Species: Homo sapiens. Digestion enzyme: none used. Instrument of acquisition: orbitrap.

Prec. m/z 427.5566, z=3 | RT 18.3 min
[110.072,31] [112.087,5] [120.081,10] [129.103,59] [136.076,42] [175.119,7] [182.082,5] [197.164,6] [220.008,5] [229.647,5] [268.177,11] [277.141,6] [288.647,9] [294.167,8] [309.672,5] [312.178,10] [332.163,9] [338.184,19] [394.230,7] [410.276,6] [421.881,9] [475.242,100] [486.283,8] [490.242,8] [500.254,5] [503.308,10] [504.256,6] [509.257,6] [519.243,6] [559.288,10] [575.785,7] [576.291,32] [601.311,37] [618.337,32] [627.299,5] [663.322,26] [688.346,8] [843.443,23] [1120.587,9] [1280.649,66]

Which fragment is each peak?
{"110.072": "H immonium", "112.087": "R-NH3 immonium", "120.081": "F immonium", "136.076": "Y immonium", "182.082": "y1", "268.177": "b2-NH3", "288.647": "y4^2+", "294.167": "internal HR", "309.672": "b5^2+", "332.163": "y5^2+", "338.184": "y2", "421.881": "parent-NH3^3+", "475.242": "y3", "486.283": "b4-NH3", "490.242": "internal RFAD", "503.308": "b4", "576.291": "y4", "601.311": "b5-NH3", "618.337": "b5", "663.322": "y5", "688.346": "b6-NH3", "1280.649": "parent"}

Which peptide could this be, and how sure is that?
KRFADSTHRY
Certainty: 99%

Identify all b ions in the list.
b4 and b5.

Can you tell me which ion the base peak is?
m/z 475.242 is assigned as y3, that is, the last 3 residues (HRY), charge 1+.